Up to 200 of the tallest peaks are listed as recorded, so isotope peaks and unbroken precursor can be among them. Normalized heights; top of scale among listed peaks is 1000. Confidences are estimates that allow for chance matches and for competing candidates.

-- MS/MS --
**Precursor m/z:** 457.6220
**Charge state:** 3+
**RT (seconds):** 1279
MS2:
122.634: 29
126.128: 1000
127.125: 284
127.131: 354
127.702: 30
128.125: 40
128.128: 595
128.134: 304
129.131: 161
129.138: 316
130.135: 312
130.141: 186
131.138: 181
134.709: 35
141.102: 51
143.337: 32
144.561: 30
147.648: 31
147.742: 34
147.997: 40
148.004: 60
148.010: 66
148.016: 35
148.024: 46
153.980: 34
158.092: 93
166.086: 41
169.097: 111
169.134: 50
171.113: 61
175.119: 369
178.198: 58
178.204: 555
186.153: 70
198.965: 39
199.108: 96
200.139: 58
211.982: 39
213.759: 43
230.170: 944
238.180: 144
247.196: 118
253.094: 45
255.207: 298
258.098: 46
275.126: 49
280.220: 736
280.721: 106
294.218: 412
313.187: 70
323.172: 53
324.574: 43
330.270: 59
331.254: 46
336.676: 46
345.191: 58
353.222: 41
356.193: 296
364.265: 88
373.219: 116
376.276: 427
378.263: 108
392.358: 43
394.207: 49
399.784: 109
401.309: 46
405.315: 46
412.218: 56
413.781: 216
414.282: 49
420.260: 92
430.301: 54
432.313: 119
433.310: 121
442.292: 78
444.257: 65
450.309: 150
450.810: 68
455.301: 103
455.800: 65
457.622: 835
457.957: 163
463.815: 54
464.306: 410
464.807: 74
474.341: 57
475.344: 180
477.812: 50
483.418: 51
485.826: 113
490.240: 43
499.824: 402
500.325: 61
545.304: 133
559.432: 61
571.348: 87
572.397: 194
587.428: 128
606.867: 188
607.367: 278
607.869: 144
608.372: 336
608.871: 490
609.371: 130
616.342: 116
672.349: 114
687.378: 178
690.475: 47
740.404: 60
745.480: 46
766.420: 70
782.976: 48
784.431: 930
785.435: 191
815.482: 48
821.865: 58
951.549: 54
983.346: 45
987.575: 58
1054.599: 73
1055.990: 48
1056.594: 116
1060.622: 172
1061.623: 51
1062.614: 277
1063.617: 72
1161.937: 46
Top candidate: [TMT6plex]-K[TMT6plex]PAATAPTR (0.99)
PTMs: a TMT 6/10/11-plex tag on the N-terminus and a TMT 6/10/11-plex tag on K1 | Precursor error: -0.4 ppm | Share of listed intensity explained: 53% | Cleavages seen: 7 of 8 | Source protein: MKIAA3013 protein (Scaf11, Q6ZPE9) | Species: Mus musculus | Observed mass: 1369.844 Da | Residues whose order the peaks leave open: P7-T8
Labelled peaks:
- reporter ion, 126.128
- whole tag, 230.170
- y8, 784.431
- precursor+++, 457.622
- reporter ion, 128.128
- b1++, 294.218
- b5++, 464.306
- b6++, 499.824
- y1, 175.119
- reporter ion, 127.131
- reporter ion, 129.138
- reporter ion, 130.135
- reporter ion, 128.134
- y3-NH3, 356.193
- reporter ion, 127.125
- b4++, 413.781
- y8 M+1, 785.435
- reporter ion, 130.141
- reporter ion, 131.138
- y7, 687.378
- precursor+++ M+1, 457.957
- reporter ion, 129.131
- y5, 545.304
- b1, 587.428
- y3, 373.219
- y6, 616.342
- b3++, 378.263
- b5-H2O++, 455.301
- y1-NH3, 158.092
- b5++ M+1, 464.807
- y8-H2O, 766.420
- b5-H2O++ M+1, 455.800
- y4, 444.257
- a1, 559.432
- b6++ M+1, 500.325
- int. PAATA, 412.218
- b4++ M+1, 414.282
- reporter ion, 128.125

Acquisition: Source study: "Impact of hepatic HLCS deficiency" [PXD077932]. Taxonomy: Mus musculus. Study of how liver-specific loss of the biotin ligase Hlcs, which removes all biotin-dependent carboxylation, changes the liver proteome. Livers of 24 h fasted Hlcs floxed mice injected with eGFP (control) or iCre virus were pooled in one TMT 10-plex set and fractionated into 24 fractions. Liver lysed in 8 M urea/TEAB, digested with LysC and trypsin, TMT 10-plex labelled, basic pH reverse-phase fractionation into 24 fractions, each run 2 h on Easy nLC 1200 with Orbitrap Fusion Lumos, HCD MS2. Conditions of this sample: run type: fraction series; material: liver; genotype: Hlcs floxed; time: 24 h fasted; tmt mix: eGFP-injected control and iCre-injected Hlcs liver knockout; fraction: 8. Enzyme: trypsin. The fragmentation method was HCD, and the measurements were made on Orbitrap Fusion Lumos.